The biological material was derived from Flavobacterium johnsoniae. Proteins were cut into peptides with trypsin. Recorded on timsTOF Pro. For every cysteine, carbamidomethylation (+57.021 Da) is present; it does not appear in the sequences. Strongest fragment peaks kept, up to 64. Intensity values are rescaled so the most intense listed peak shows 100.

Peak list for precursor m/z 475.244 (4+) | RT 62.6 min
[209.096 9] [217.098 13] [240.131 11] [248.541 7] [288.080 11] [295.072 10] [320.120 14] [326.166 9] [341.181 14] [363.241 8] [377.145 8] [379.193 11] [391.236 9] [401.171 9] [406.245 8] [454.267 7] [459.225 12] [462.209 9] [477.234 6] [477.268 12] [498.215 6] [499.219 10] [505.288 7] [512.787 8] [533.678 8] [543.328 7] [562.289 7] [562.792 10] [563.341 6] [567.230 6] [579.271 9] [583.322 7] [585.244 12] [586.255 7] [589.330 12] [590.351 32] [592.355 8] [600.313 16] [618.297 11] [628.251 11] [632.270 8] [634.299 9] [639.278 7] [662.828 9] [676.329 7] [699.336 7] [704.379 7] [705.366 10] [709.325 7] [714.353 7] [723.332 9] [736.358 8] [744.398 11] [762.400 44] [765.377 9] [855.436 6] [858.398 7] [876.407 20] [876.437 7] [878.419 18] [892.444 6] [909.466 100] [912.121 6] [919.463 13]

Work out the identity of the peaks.
y(8) 909.466; y(7) 762.400; y(5) 590.351; b(8) 876.407; b(4)-NH3 459.225; y(4) 477.268; b(5) 589.330; b(3) 379.193; y(7)-H2O 744.398; int. DGD 288.080; y(6) 705.366; b(16) 2+ 876.437; b(8)-H2O 858.398; int. PIDGD 498.215; y(8)-NH3 892.444

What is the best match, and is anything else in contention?
- YKSPIDGDIFGDIDKSK - 0.99

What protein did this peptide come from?
DNA 3'-5' helicase (SAMN05444388_11062, A0A1M5SN30), residues 662 to 678.

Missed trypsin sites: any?
Yes, 2: after K2 and K15.

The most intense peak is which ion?
m/z 909.466 is identified as y(8), representing the last 8 residues (FGDIDKSK), charge 1+.